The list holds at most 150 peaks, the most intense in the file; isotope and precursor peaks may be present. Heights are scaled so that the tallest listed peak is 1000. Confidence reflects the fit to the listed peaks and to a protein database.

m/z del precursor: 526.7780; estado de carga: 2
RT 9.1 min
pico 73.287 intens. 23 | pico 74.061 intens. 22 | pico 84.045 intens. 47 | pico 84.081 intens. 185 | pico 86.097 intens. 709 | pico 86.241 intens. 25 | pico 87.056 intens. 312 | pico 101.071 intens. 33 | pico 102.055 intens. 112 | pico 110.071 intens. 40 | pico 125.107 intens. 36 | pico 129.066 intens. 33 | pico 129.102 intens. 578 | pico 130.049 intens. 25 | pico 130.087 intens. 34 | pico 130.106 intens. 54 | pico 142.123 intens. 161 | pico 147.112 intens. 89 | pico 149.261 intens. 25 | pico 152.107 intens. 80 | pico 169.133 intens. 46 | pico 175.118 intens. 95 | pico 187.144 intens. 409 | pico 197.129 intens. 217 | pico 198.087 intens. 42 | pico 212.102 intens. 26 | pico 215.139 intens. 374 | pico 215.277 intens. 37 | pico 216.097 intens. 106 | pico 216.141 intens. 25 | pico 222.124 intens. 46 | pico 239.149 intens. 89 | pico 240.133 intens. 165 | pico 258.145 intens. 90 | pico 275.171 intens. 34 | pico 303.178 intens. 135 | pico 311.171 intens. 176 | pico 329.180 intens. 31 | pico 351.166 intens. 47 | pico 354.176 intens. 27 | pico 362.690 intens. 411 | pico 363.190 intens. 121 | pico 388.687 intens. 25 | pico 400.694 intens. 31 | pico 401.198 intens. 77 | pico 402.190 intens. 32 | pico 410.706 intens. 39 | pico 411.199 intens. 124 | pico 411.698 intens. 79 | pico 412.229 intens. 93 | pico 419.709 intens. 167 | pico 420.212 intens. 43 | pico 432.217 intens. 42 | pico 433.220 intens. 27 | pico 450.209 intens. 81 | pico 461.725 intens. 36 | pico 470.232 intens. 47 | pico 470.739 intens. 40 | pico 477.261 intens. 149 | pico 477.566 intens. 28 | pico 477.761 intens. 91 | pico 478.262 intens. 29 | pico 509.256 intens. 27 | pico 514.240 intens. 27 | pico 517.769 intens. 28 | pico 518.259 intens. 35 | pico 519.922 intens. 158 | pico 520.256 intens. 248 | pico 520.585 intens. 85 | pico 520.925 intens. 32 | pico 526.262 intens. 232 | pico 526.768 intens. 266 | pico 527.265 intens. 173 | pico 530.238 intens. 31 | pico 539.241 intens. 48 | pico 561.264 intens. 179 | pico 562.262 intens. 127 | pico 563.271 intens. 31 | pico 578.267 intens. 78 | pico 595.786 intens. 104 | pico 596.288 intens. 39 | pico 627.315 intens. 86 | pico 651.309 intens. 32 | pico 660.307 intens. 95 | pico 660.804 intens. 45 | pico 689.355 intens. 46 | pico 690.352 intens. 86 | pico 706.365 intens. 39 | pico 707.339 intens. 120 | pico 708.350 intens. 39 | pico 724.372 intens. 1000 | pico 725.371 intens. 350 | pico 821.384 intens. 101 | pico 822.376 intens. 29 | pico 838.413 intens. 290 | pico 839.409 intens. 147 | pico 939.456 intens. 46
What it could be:
1. LTNPTNHQK 99%
PTMs: none | Formula: C44H73N15O15 | Theoretical neutral mass: 1051.5411 Da | Bond coverage: 7 of 8 | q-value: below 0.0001 | From protein: MSP domain-containing protein (100114006, A0A7M7G1Q1) | Protein's organism: Nasonia vitripennis | Neutral mass: 1051.541 Da
Fragment assignments: 74.061 -> immonium T; 84.045 -> immonium Q-NH3; 84.081 -> immonium K-NH3; 86.097 -> immonium L/I; 87.056 -> immonium N; 101.071 -> immonium Q; 110.071 -> immonium H; 129.102 -> y1-H2O; 130.087 -> y1-NH3; 130.106 -> y1-H2O M+1; 147.112 -> y1; 187.144 -> a2; 197.129 -> b2-H2O; 198.087 -> int(TN-H2O); 212.102 -> int(NP); 215.139 -> b2; 216.097 -> int(TN); 216.141 -> b2 M+1; 258.145 -> y2-NH3; 275.171 -> y2; 311.171 -> b3-H2O; 329.180 -> b3; 354.176 -> y6-NH3(2+); 362.690 -> y6(2+); 363.190 -> y6(2+) M+1; 410.706 -> y7-H2O(2+); 411.199 -> y7-NH3(2+); 411.698 -> y7-NH3(2+) M+1; 412.229 -> y3; 419.709 -> y7(2+); 420.212 -> y7(2+) M+1; 450.209 -> int(PTNH); 461.725 -> y8-NH3(2+); 470.232 -> y8(2+); 517.769 -> precursor-H2O(2+); 518.259 -> precursor-NH3(2+); 578.267 -> int(PTNHQ); 627.315 -> y5; 706.365 -> y6-H2O; 707.339 -> y6-NH3; 724.372 -> y6; 725.371 -> y6 M+1; 821.384 -> y7-NH3; 838.413 -> y7; 839.409 -> y7 M+1; 939.456 -> y8

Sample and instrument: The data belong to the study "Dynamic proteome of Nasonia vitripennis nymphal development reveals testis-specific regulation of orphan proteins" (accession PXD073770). Species sampled: Nasonia vitripennis. Cleaved with trypsin. Analysis was carried out on Q Exactive HF.